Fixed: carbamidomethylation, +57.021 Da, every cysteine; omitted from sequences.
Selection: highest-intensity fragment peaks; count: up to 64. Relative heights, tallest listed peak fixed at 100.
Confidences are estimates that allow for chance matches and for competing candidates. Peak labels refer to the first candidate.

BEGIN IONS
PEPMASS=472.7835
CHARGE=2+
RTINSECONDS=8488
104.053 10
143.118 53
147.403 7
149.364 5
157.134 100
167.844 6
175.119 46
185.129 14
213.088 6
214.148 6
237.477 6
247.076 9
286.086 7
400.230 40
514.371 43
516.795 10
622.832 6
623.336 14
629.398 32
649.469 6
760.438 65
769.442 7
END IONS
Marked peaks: 175.119: y1; 514.371: y4; 629.398: y5; 760.438: y6; 185.129: b2; 157.134: a2; 247.076: internal MD; 104.053: imm M
Plausible peptides: {"AIMDLLLR": "strong", "ALMDLLLR": "very weak"}
I/L variants: identical fragment masses.
Formula: C42H77N11O11S
Calculated monoisotopic mass: 943.5525 Da
Matched intensity: 64%
Bond coverage: 4 of 7
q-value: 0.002
Observed mass: 943.552 Da
Order not fixed by the main ion series: A1-I2

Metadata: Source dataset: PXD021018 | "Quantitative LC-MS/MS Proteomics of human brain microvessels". The origin of the sample is Homo sapiens. Peptides were generated by digestion with trypsin. Mass spectrometer Q Exactive HF, fragmentation HCD.